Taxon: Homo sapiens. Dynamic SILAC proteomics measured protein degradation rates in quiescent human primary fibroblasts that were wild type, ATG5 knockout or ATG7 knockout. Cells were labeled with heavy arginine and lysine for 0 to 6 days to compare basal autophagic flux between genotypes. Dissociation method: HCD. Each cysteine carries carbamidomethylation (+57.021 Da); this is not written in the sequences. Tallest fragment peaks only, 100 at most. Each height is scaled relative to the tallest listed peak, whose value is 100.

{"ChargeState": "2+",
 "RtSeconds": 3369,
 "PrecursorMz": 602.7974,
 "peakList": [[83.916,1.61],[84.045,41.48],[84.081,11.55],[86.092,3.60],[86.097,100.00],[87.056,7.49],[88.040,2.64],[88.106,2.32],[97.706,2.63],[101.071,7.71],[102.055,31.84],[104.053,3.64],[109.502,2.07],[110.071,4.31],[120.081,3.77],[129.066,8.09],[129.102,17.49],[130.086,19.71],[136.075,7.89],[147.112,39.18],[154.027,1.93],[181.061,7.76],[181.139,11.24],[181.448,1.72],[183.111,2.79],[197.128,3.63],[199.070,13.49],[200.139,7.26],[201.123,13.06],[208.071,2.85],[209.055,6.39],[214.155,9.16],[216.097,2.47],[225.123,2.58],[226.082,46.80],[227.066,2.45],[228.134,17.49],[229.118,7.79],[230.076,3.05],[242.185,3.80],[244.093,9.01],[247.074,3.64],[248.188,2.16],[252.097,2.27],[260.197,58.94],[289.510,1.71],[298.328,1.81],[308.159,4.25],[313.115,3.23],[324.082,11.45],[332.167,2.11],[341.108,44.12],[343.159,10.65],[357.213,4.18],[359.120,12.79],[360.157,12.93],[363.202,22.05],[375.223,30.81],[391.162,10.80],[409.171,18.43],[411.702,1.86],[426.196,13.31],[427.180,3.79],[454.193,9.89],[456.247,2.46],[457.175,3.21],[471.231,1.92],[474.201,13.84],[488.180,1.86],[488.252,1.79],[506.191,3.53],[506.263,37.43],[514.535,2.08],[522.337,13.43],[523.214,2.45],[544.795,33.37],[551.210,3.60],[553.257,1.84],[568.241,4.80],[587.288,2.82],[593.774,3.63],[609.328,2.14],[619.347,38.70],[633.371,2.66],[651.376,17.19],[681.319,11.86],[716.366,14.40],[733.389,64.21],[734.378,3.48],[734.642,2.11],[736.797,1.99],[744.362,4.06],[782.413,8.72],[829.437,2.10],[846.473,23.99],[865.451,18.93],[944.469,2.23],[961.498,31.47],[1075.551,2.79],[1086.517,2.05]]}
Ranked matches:
#1 ENDLNLMDIK, probability 99%
Modified residues: none | Chemical formula: C50H85N13O19S | Mass error: -0.2 ppm | From protein: Ras GTPase-activating-like protein IQGAP1 (IQGAP1, P46940) | Position in protein: 907-916 | Species: Homo sapiens | Residues whose order the peaks leave open: none
Annotation: 84.045 (imm E-H2O), 84.081 (imm K-NH3), 86.097 (imm L/I), 87.056 (imm N), 88.040 (imm D), 102.055 (a1), 104.053 (imm M), 129.102 (y1-H2O), 130.086 (y1-NH3), 147.112 (y1), 200.139 (int LN-CO), 201.123 (int DL-CO), 216.097 (a2), 226.082 (b2-H2O), 227.066 (b2-NH3), 228.134 (int LN), 229.118 (int DL), 230.076 (int ND), 242.185 (y2-H2O), 244.093 (b2), 247.074 (int MD), 260.197 (y2), 341.108 (b3-H2O), 343.159 (int NDL), 357.213 (y3-H2O), 359.120 (b3), 360.157 (int LMD), 375.223 (y3), 454.193 (b4-H2O), 456.247 (int DLNL), 474.201 (int NLMD), 488.252 (y4-H2O), 506.263 (y4), 619.347 (y5), 681.319 (b6-H2O), 716.366 (y6-NH3), 733.389 (y6), 846.473 (y7), 944.469 (y8-NH3), 961.498 (y8), 1075.551 (y9)